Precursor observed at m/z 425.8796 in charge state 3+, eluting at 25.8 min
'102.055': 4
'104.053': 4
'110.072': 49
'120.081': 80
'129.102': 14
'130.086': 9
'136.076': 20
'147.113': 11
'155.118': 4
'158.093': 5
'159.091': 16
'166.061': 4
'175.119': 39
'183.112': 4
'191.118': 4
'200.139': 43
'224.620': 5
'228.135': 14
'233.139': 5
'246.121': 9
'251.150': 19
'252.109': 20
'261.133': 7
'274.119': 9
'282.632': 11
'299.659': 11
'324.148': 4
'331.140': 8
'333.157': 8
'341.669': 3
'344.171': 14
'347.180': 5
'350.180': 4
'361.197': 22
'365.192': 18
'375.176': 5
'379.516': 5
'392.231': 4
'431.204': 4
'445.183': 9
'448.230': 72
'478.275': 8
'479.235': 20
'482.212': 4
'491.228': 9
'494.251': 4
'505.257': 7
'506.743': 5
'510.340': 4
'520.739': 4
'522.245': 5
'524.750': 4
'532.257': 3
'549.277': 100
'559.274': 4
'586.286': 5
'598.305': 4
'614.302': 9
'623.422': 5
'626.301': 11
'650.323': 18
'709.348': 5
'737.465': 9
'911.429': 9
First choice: NIHNFTTSWR
Assignment confidence: firm
Not ruled out: nothing close
Molecular formula: C57H82N18O16
Intensity explained: 72%
Bonds covered: 8 of 9
Taxon: Homo sapiens
Precursor neutral mass: 1274.617 Da
Order not shown by the fragments: N1-I2
Matched peaks: 110.072 [immonium H]; 120.081 [immonium F]; 158.093 [y_1-NH3]; 159.091 [immonium W]; 175.119 [y_1]; 200.139 [a_2]; 224.620 [y_3++]; 228.135 [b_2]; 246.121 [int SW-CO]; 251.150 [int IH]; 252.109 [int HN]; 274.119 [int SW]; 344.171 [y_2-NH3]; 347.180 [b_3-H2O]; 361.197 [y_2]; 365.192 [b_3]; 431.204 [y_3-NH3]; 448.230 [y_3]; 479.235 [b_4]; 524.750 [y_8++]; 532.257 [y_4-NH3]; 549.277 [y_4]; 598.305 [a_5]; 626.301 [b_5]; 650.323 [y_5]; 709.348 [b_6-H2O]; 911.429 [y_7]

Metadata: Sample species: Homo sapiens. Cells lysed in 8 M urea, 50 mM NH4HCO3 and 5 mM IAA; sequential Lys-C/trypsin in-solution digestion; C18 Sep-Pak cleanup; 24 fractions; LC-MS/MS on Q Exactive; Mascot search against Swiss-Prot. Experimental condition: run type: fraction series; strain: Hep3B; material: cells; health: hepatocellular carcinoma; method: Q Exactive, data-dependent LC-MS/MS; fraction: fraction 13. Dissociation method: HCD.